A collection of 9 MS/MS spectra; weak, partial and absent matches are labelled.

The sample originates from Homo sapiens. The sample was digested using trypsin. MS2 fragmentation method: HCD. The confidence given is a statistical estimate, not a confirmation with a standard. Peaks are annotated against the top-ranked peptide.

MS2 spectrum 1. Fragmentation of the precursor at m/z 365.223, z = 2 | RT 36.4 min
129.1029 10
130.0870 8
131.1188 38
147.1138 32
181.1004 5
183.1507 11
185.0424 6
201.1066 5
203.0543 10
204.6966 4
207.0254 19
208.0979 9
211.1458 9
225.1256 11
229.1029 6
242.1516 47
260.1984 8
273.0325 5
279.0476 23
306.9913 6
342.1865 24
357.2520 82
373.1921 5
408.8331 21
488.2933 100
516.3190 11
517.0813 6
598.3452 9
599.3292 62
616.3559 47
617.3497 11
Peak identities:
- y4, 488.2933
- y3, 357.2520
- y5-NH3, 599.3292
- b2, 242.1516
- y5, 616.3559
- y1, 147.1138
- int. MPL, 342.1865
- b2-NH3, 225.1256
- int. PL-CO, 183.1507
- y1-H2O, 129.1029
- int. PL, 211.1458
- y1-NH3, 130.0870
- y2, 260.1984
- int. MP, 229.1029
- b3, 373.1921
- int. MP-CO, 201.1066
Top hit: LQMPLK, 0.99
Calculated monoisotopic mass: 728.4255 Da
Bonds covered: 5 of 5
Protein: General transcription and DNA repair factor IIH helicase/translocase subunit XPB (ERCC3, P19447)

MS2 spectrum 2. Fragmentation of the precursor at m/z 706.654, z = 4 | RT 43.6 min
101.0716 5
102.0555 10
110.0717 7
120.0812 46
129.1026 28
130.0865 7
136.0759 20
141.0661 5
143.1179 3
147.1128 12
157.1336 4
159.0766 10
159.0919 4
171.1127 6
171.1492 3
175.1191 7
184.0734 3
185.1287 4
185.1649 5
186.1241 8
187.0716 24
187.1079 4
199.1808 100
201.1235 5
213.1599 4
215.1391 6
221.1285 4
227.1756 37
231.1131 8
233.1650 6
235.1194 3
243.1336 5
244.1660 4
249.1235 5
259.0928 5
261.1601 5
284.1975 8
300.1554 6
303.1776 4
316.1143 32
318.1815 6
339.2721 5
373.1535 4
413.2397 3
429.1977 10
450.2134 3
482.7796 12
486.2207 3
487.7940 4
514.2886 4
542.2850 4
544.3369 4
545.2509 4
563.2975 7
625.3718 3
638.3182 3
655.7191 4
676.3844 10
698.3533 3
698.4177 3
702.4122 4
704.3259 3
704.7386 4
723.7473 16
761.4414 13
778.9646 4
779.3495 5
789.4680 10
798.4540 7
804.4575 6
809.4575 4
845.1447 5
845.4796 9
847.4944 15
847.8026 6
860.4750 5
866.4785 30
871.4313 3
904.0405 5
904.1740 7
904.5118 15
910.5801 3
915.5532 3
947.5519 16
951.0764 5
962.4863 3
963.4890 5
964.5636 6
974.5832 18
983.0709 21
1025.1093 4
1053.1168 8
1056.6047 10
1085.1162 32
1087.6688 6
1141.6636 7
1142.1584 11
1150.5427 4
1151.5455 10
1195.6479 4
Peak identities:
- a2, 199.1808
- Imm-F, 120.0812
- b2, 227.1756
- int. GEE, 316.1143
- y20(2+), 1085.1162
- y24(3+), 866.4785
- int. GE, 187.0716
- y18(2+), 983.0709
- y9, 974.5832
- y20(3+), 723.7473
- y17(2+), 947.5519
- y15(2+), 847.4944
- y25(3+) 13C, 904.5118
- y21(3+), 761.4414
- y21(2+) 13C, 1142.1584
- y6, 676.3844
- int. AS, 159.0766
- y19(2+), 1056.6047
- int. LGEE, 429.1977
- y7, 789.4680
- Imm-E, 102.0555
- y20-CH4SO(2+), 1053.1168
- int. GK, 186.1241
- b3, 284.1975
- y5, 563.2975
- Imm-H, 110.0717
- y25(3+), 904.1740
- y21(2+), 1141.6636
- y1, 175.1191
- y22(3+), 804.4575
- int. LGE, 300.1554
- int. LGF, 318.1815
- int. LG, 171.1127
- int. EL-CO, 215.1391
- y10, 1087.6688
- Imm-Q, 101.0716
- y18-CH4SO(2+), 951.0764
- int. SL, 201.1235
- int. AS-H2O, 141.0661
- y16(2+), 904.0405
- int. EE, 259.0928
- int. EL, 243.1336
- a5, 514.2886
- y10(2+), 544.3369
- y9(2+), 487.7940
- y18(3+), 655.7191
- y14(2+), 778.9646
- b5, 542.2850
- y3, 303.1776
- y19(3+), 704.7386
- b4, 413.2397
- int. LG-CO, 143.1179
- y4, 450.2134
- y9-CH4SO, 910.5801
- y17-CH4SO(2+), 915.5532
Top hit: ILGEELGFASLHDLQLLGKLLLM[+15.9949]GAR, 0.99
Calculated monoisotopic mass: 2822.5728 Da
Bonds covered: 20 of 25
Protein: Apolipoprotein B-100 (APOB, P04114)

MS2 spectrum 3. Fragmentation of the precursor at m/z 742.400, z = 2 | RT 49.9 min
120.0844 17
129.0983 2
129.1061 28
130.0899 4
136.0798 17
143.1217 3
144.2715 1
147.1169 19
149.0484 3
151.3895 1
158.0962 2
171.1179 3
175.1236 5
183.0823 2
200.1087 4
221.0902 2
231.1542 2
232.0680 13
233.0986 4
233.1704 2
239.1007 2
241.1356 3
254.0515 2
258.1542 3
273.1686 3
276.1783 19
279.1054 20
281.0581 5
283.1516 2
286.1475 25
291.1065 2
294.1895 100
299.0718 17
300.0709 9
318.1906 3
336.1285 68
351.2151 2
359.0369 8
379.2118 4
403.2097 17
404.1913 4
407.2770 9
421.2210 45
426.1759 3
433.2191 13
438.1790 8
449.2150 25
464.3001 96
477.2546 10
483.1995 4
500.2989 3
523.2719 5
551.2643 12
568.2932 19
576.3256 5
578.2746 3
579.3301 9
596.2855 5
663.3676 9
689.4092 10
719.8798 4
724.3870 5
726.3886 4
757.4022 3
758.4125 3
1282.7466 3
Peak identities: none
Top hit: [+42.0106]-M[+15.9949]IGLRLYDGLFK, 0.60; something unlisted, 0.40

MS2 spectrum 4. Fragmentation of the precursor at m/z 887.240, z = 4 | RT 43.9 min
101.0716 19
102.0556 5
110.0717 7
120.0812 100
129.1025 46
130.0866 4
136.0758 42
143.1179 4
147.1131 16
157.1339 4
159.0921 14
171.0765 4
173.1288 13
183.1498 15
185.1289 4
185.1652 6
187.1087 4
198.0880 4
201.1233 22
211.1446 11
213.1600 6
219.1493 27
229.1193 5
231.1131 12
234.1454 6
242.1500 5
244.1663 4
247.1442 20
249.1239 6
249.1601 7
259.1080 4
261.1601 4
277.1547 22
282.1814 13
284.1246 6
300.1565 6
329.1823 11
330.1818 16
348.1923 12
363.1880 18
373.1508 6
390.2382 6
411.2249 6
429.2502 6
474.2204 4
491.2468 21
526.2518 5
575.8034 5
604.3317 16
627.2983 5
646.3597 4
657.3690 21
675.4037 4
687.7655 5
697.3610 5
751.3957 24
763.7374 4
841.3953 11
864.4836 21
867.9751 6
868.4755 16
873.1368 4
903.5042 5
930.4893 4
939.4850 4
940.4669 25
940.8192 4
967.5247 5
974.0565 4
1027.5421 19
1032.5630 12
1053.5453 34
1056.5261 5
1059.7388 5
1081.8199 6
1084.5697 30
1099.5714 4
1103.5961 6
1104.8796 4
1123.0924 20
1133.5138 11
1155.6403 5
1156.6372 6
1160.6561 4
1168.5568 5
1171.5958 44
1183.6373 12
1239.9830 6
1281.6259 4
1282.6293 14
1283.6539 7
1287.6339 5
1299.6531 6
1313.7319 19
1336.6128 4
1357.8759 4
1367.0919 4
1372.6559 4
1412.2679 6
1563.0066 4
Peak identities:
- Imm-F, 120.0812
- y1-H2O, 129.1025
- y10, 1171.5958
- Imm-Y, 136.0758
- y9, 1084.5697
- a2, 219.1493
- y6, 751.3957
- int. YL, 277.1547
- int. VT, 201.1233
- y7, 864.4836
- y4, 491.2468
- b2, 247.1442
- Imm-Q, 101.0716
- y8, 1027.5421
- y3, 363.1880
- y1, 147.1131
- b16(2+) 13C, 868.4755
- y5, 604.3317
- b3-H2O, 330.1818
- y11-NH3, 1282.6293
- int. VT-CO, 173.1288
- int. TF-H2O, 231.1131
- b3, 348.1923
- int. TVQ, 329.1823
- int. YL-CO, 249.1601
- int. TF, 249.1239
- y11, 1299.6531
- b16(2+), 867.9751
- int. VL-CO, 185.1652
- b4-H2O, 429.2502
- int. VL, 213.1600
- int. VE, 229.1193
- Imm-E, 102.0556
- int. LQ, 242.1500
- int. LF, 261.1601
- y4-NH3, 474.2204
- y1-NH3, 130.0866
- b6, 646.3597
- int. VS, 187.1087
- b18(2+), 974.0565
Top hit: FVTVQATFGTQVVEKVVLVSLQSGYLFIQTDK selected as M+1, 0.90
Calculated monoisotopic mass: 3543.9229 Da
Bonds covered: 15 of 31
Protein: Complement C3 (C3, P01024)

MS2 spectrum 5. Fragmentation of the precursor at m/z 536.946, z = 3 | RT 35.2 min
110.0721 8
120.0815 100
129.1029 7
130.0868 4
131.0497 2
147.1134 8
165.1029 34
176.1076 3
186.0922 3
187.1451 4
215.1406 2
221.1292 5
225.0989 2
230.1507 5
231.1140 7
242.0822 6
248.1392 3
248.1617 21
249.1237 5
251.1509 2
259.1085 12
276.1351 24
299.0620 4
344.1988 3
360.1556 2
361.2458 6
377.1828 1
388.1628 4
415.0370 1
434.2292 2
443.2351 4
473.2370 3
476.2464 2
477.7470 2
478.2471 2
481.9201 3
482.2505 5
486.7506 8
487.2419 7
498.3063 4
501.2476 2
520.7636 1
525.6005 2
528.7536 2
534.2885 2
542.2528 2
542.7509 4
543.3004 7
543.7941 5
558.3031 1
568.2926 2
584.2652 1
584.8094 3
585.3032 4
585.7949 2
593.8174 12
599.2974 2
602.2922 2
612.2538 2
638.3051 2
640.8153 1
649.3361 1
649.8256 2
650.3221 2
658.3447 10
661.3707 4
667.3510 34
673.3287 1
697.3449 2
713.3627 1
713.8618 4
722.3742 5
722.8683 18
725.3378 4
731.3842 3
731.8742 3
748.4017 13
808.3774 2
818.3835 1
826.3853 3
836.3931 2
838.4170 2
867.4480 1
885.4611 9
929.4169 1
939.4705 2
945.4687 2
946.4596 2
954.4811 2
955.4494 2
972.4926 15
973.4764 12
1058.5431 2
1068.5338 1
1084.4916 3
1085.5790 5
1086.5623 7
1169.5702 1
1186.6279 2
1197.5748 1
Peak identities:
- Imm-F, 120.0815
- y11(2+), 667.3510
- b2, 276.1351
- y2, 248.1617
- y8, 972.4926
- y6, 748.4017
- y10(2+), 593.8174
- b2-NH3, 259.1085
- y11-H2O(2+), 658.3447
- y7, 885.4611
- y8(2+), 486.7506
- Imm-H, 110.0721
- y1, 147.1134
- y1-H2O, 129.1029
- int. FT-H2O, 231.1140
- y3, 361.2458
- int. FT-CO, 221.1292
- y2-H2O, 230.1507
- int. FT, 249.1237
- y9, 1085.5790
- y12-H2O(2+), 722.3742
- y7(2+), 443.2351
- y10-NH3(2+), 585.3032
- int. HSY, 388.1628
- y4, 498.3063
- y1-NH3, 130.0868
- int. TL-CO, 187.1451
- y5, 661.3707
- a2, 248.1392
- y10-H2O(2+), 584.8094
- y12(2+), 731.3842
- int. SH, 225.0989
- y10, 1186.6279
- int. SYHI, 501.2476
- int. TL, 215.1406
- y7-H2O(2+), 434.2292
- int. HI, 251.1509
- y8-H2O(2+) 13C, 478.2471
- y8-H2O, 954.4811
- y9-H2O(2+), 534.2885
- y8-H2O(2+), 477.7470
- int. QFT, 377.1828
- y7-H2O, 867.4480
Top hit: FQFTLSHSYHITK, 0.99
Calculated monoisotopic mass: 1607.8096 Da
Bonds covered: 12 of 12
Protein: PIH1 domain-containing protein 2 (PIH1D2, Q8WWB5)

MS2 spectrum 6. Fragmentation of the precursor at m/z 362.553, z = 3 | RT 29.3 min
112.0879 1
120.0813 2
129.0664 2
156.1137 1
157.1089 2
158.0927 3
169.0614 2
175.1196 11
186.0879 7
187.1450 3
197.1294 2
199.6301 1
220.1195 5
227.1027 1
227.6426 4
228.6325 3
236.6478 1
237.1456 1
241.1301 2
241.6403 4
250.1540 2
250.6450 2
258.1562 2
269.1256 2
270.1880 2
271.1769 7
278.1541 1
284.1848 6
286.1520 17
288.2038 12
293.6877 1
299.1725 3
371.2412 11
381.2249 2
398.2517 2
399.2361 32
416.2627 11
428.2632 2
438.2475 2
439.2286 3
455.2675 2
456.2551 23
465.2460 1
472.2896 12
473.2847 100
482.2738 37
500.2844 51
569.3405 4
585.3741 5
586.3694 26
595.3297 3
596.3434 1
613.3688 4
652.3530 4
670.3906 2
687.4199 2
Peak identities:
- y4, 473.2847
- b4, 500.2844
- b4-H2O, 482.2738
- b3, 399.2361
- y5, 586.3694
- y4-NH3, 456.2551
- b2, 286.1520
- y2, 288.2038
- a4, 472.2896
- y3, 416.2627
- a3, 371.2412
- y1, 175.1196
- int. GQ, 186.0879
- y2-NH3, 271.1769
- a5, 585.3741
- b5, 613.3688
- b4-H2O(2+), 241.6403
- y5-NH3, 569.3405
- y1-NH3, 158.0927
- y4-NH3(2+), 228.6325
- int. LGQ, 299.1725
- y6, 687.4199
- y1-H2O, 157.1089
- b4(2+), 250.6450
- a2, 258.1562
- b2-NH3, 269.1256
- y3-H2O, 398.2517
- b6, 670.3906
- b3-H2O, 381.2249
- b5-NH3, 596.3434
- y4(2+), 237.1456
- y5(2+), 293.6877
- Imm-R-NH3, 112.0879
Top hit: RELTLGQIR, 0.99
Calculated monoisotopic mass: 1084.6353 Da
Bonds covered: 7 of 8
Protein: PIH1 domain-containing protein 2 (PIH1D2, Q8WWB5)

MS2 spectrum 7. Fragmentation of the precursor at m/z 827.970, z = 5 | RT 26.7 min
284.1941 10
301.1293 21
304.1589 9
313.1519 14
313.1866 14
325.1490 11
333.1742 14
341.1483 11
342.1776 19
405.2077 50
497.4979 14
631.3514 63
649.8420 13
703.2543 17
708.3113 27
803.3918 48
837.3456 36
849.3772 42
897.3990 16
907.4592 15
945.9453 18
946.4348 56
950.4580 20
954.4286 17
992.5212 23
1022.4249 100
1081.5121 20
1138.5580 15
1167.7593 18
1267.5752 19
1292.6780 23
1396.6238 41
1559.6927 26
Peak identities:
- y5, 631.3514
- y7, 803.3918
- y12, 1396.6238
- y13, 1559.6927
- y8, 950.4580
- y11, 1267.5752
- y16(2+), 945.9453
- y15(2+), 897.3990
- y10, 1138.5580
Top hit: FQVSVINENHESSAAADDNTDPPHYEETSFGDEAQKR selected as M+1, 0.85; something unlisted, 0.15
Calculated monoisotopic mass: 4133.8111 Da
Bonds covered: 9 of 36
Protein: Solute carrier family 12 member 1 (SLC12A1, Q13621)

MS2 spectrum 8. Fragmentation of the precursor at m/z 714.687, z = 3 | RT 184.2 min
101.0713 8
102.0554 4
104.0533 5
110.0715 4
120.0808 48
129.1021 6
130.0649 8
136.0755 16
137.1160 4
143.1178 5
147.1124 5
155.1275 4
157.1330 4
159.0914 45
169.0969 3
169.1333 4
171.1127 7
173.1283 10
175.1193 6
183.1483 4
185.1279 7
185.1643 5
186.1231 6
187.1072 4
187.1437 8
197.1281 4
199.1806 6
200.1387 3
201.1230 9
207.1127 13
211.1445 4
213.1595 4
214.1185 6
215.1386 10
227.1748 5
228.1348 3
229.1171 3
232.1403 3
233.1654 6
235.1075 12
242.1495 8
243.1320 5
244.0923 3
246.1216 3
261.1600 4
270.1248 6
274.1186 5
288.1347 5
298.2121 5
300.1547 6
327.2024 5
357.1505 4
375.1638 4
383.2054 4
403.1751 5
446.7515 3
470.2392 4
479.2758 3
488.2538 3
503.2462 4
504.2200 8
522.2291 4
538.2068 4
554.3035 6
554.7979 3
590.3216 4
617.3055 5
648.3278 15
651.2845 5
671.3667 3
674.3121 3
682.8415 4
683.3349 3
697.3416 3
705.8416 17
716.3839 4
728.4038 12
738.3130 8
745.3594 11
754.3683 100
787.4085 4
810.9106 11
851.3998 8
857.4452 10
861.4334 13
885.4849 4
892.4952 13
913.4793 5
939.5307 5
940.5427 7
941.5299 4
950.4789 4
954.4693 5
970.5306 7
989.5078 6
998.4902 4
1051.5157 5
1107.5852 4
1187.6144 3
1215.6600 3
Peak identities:
- y14(2+), 754.3683
- Imm-F, 120.0808
- Imm-W, 159.0914
- y13(2+), 705.8416
- y12(2+), 648.3278
- a2, 207.1127
- y16(2+), 861.4334
- y7, 728.4038
- b2, 235.1075
- y14-H2O(2+), 745.3594
- y15(2+), 810.9106
- int. TL, 215.1386
- y8, 857.4452
- int. TL-CO, 187.1437
- b4-H2O, 504.2200
- Imm-Q, 101.0713
- y9, 970.5306
- int. LG, 171.1127
- int. LEG, 300.1547
- y1, 175.1193
- int. WT-H2O, 270.1248
- y10(2+), 554.3035
- int. LG-CO, 143.1178
- Imm-M, 104.0533
- int. LE, 243.1320
- int. SW, 274.1186
- y17(2+), 954.4693
- b3-H2O, 403.1751
- int. WT, 288.1347
- b5-H2O, 617.3055
- Imm-H, 110.0715
- int. TL-H2O, 197.1281
- y10, 1107.5852
- int. PN[+0.9840]GMH, 538.2068
- int. LP-CO, 183.1483
- int. SWT, 375.1638
- b4, 522.2291
- int. LP, 211.1445
- Imm-E, 102.0554
- y2, 232.1403
- int. SW-CO, 246.1216
Top hit: FSWTLPN[+0.9840]GMHLEGPQTLGR, 0.99
Calculated monoisotopic mass: 2141.0364 Da
Bonds covered: 12 of 18
Protein: Matrix-remodeling-associated protein 5 (MXRA5, Q9NR99)

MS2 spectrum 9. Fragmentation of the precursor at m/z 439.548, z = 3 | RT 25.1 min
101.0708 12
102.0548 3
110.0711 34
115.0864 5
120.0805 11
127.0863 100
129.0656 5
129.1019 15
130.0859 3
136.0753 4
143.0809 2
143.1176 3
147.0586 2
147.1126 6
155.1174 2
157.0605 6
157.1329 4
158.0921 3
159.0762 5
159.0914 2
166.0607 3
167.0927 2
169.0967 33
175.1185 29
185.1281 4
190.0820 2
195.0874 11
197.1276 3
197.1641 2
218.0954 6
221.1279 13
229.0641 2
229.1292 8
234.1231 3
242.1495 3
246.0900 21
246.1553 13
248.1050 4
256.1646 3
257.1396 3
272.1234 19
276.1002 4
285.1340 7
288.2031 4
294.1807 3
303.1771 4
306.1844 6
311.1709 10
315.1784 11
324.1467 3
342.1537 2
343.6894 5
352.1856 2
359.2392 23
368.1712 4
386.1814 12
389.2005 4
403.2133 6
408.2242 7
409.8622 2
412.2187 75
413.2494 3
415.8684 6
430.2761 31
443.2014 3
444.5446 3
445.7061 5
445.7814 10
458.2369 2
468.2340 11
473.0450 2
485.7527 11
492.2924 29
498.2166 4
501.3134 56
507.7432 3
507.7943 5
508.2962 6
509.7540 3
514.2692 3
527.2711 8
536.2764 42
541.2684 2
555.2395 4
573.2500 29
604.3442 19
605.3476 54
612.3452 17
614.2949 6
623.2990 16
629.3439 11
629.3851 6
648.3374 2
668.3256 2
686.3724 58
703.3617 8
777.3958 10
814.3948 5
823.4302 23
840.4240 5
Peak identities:
- y7(2+), 412.2187
- y6, 686.3724
- y9(2+), 536.2764
- Imm-H, 110.0711
- y4, 492.2924
- y1, 175.1185
- y7, 823.4302
- b2, 246.0900
- int. TFH, 386.1814
- Imm-F, 120.0805
- y8(2+), 485.7527
- y5, 629.3439
- y5(2+), 315.1784
- y9-H2O(2+), 527.2711
- a2, 218.0954
- y6(2+), 343.6894
- y2, 288.2031
- int. TFH-H2O, 368.1712
- int. TFHG, 443.2014
- y1-NH3, 158.0921
- int. FHG, 342.1537
Top hit: [+43.0058]-AMTFHGHGFLR, 0.99
Calculated monoisotopic mass: 1315.6244 Da
Bonds covered: 8 of 10
Protein: Laminin subunit alpha-5 (LAMA5, O15230)